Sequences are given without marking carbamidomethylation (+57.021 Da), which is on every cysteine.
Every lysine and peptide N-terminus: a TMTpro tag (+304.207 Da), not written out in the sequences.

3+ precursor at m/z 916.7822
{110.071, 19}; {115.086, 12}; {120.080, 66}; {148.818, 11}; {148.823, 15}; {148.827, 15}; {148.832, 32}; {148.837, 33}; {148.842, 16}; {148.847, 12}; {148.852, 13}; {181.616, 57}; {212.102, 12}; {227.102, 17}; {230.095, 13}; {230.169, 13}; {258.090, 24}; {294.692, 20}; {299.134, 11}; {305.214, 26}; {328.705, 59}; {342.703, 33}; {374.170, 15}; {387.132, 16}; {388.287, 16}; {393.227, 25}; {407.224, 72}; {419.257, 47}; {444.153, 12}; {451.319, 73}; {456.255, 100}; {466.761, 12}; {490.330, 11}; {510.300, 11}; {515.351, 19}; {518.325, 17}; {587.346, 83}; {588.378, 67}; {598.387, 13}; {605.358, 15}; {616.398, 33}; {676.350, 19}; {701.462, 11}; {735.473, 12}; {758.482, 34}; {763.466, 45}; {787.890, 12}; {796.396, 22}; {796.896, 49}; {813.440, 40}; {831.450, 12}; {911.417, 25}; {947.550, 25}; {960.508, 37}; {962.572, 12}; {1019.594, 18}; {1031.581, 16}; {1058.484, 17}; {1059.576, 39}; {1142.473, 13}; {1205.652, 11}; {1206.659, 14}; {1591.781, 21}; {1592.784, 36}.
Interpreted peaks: 451.319: y1+ +K, 588.378: y2+ +H, 294.692: y2++, 701.462: y3+ +L, 758.482: y4+ +G, 962.572: y6+ +GF, 1019.594: y7+ +G, 510.300: y7++, 1205.652: y9+ +GE, 1591.781: y12+ +PCE, 796.396: y12++, 419.257: b1+ +N, 518.325: b2+ +V, 911.417: b5+ +S(+79.97)PE, 1058.484: b6+ +F, 587.346: b3-H3PO4+, 813.440: b5-H3PO4+, 960.508: b6-H3PO4+, 1059.576: b7-H3PO4+, 490.330: a2+, 227.102: int PE, 230.095: int PC-CO, 258.090: int PC, 374.170: int PEF, 387.132: int PCE, 444.153: int PCEG, 110.071: Imm-H, 120.080: Imm-F, 305.214: cleaved tag, 1206.659: y9+ iso1, 1592.784: y12+ iso1
First choice: NVS(+79.97)PEFVPCEGEGGFGLHK [99%]
Monoisotopic mass: 2747.3275 Da | Mass error: -1.0 ppm | Share of listed intensity explained: 51% | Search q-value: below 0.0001 | Protein: Centrosomal protein of 152 kDa (CEP152, O94986) | Organism: Homo sapiens | Neutral mass: 2747.325 Da | Residues the ladder does not order: S3-E5, P8-E10, G11-E12, G14-F15

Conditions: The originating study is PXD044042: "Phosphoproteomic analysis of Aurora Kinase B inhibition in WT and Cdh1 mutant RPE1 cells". The sample material stems from Homo sapiens. Recorded for this sample: strain: RPE1; material: cells; tmt mix: wild type and Cdh1 mutant, barasertib and untreated. Digested with trypsin. The instrument was Orbitrap Eclipse, and the fragmentation method was HCD.